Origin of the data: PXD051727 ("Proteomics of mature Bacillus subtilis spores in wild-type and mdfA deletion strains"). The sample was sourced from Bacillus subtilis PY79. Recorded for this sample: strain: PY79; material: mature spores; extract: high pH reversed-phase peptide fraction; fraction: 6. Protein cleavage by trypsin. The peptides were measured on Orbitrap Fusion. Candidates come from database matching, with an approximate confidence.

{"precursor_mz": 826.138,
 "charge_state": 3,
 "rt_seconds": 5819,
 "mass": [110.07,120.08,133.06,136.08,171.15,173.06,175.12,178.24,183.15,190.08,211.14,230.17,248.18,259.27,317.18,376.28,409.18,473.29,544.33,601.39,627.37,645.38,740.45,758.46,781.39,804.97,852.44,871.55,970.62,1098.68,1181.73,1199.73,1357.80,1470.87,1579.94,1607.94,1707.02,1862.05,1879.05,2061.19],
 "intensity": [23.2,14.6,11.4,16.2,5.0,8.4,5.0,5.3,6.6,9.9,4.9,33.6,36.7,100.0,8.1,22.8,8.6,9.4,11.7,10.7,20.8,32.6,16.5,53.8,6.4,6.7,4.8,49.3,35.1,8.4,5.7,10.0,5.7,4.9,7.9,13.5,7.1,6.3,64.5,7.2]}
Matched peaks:
- 110.07: immonium H
- 133.06: y1
- 173.06: y2-NH3
- 183.15: PI-CO internal
- 190.08: y2
- 211.14: PI internal
- 230.17: cleaved tag
- 409.18: HVGD internal
- 473.29: b3
- 544.33: b4
- 627.37: b5-H2O
- 645.38: b5
- 740.45: b6-H2O
- 758.46: b6
- 871.55: b7
- 970.62: b8
- 1098.68: b9
- 1199.73: b10
- 1357.80: b12
- 1470.87: b13
- 1579.94: a14
- 1607.94: b14
- 1707.02: b15
- 1879.05: b17
Best hit: [TMT6plex]-GSVATLLVQTGTLHVGDPIVVGN (confidence 0.99)
Monoisotopic mass: 2475.3900 Da | Intensity explained: 64% | Cleavages seen: 15 of 22 | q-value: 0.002 | Protein: Translation initiation factor IF-2 (infB, P17889) | Species: Bacillus subtilis | Neutral mass: 2475.392 Da | Peptide ends: one end was not made by the enzyme